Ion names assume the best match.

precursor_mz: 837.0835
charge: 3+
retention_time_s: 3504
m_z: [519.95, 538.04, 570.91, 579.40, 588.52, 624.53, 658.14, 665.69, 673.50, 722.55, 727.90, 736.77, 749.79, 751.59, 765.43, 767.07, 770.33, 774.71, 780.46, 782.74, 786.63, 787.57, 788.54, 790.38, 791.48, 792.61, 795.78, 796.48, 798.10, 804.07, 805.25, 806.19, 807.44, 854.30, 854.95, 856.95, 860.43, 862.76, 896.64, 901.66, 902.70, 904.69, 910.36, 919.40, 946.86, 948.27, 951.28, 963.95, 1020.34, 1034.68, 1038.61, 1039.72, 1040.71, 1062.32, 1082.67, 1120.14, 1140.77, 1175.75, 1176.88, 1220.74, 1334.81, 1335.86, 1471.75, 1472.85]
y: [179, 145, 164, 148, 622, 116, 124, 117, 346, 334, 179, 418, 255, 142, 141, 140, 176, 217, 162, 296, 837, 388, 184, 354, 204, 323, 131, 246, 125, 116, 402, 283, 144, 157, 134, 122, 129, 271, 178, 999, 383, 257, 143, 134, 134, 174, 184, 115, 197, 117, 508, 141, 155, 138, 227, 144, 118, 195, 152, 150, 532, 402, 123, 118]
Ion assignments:
  901.66 y8
  786.63 y7
  588.52 y10++
  1334.81 b12
  1038.61 y9
  736.77 b13++
  805.25 b14++
  1335.86 b12 isotope
  787.57 y7 isotope
  902.70 y8 isotope
  673.50 y6
  862.76 b15++
  1082.67 b10
  1175.75 y10
  519.95 y9++
  1040.71 y17++
  1176.88 y10 isotope
  1039.72 y9 isotope
  1471.75 b13
  1472.85 b13 isotope
Possible peptides:
1. AAGETLGRYYHDHHDISVVNVR	fairly confident
Elemental formula: C109H165N35O34
Error: +1.1 ppm
Intensity explained: 49%
Backbone bonds with an ion: 7 of 21
Species: Haloferax volcanii
Neutral mass: 2508.229 Da

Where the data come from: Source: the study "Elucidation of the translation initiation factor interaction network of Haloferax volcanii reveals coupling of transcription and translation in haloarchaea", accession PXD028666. In terms of species, the sample is from Haloferax volcanii. Nickel-chelating Sepharose affinity eluates dialyzed, trypsin digested, C18 desalted; nanoLC on 50 cm C18 column, Orbitrap Velos Pro, data-dependent CID or HCD MS/MS; Proteome Discoverer SEQUEST search. Sample details: material: cytoplasmic extract, nickel affinity eluate; extract: His6-tag co-affinity isolation, tryptic digest. Digest: trypsin. These are CID spectra acquired on LTQ Orbitrap Velos. Fragment m/z values are accurate only to about 0.5.